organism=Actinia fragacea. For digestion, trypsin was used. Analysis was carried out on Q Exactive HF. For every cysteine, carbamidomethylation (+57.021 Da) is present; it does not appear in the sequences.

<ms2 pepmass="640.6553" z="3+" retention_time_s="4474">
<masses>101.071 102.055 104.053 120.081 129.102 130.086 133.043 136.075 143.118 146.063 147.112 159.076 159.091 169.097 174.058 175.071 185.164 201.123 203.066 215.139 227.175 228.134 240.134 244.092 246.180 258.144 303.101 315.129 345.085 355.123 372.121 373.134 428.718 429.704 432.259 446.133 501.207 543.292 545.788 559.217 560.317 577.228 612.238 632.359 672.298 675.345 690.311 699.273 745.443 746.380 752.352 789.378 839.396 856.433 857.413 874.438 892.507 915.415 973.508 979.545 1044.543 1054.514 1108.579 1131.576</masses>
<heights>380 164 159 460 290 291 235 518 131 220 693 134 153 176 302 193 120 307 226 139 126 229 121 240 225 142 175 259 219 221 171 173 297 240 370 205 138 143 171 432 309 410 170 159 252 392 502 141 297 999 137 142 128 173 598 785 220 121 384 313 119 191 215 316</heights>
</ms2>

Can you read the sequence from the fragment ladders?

The precursor ion (m/z 640.6553, charge 3+) has a neutral mass of 1918.944 Da.

y series, C-terminal residue first, counted from water plus a proton (19.018):
y1 147.112: +128.094 = K
y2 246.180: +99.068 = V
y3 432.259: +186.079 = W
y4 560.317: +128.058 = Q
y5 675.345: +115.028 = D
y6 746.380: +71.035 = A
y7 874.438: +128.058 = Q
y8 973.508: +99.070 = V
y9 1044.543: +71.035 = A
y10 1131.576: +87.033 = S
What is left from the last y ion to MH+: 788.38 = a gap (residues unknown)

From a start of one proton (1.007), the b ions read from the N-terminal end:
b2 203.066: +202.059 = a mass that would fit A + M, or D + S
b? 577.228: +374.162 = a gap (residues unknown)
b? 690.311: +113.083 = L/I
b? 789.378: +99.067 = V

Result: (202.059 Da)(374.162 Da)LVSAVQADQWVK, incomplete where a mass is shown. I and L are not distinguished.

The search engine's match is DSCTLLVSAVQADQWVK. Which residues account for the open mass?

Gap 202.059 -> DS (202.059)
Gap 374.162 -> C(+57.02)TL (374.162)
The whole peptide comes to 1918.946 Da, against 1918.944 measured.

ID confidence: 99%
Peak assignments: 101.071 Imm-Q | 129.102 y1-H2O | 130.086 y1-NH3 | 133.043 Imm-C(cam) | 147.112 y1 | 159.076 int SA | 159.091 Imm-W | 175.071 a2 | 203.066 b2 | 215.139 int TL | 227.175 int LL | 228.134 int VQ | 240.134 int VSA-H2O | 244.092 int DQ | 246.180 y2 | 258.144 int VSA | 315.129 int QAD | 345.085 b3-H2O | 428.718 y7-H2O 2+ | 432.259 y3 | 446.133 b4-H2O | 501.207 int ADQW | 543.292 y4-NH3 | 559.217 b5-H2O | 560.317 y4 | 577.228 b5 | 672.298 b6-H2O | 675.345 y5 | 690.311 b6 | 746.380 y6 | 789.378 b7 | 856.433 y7-H2O | 857.413 y7-NH3 | 874.438 y7 | 973.508 y8 | 1044.543 y9 | 1131.576 y10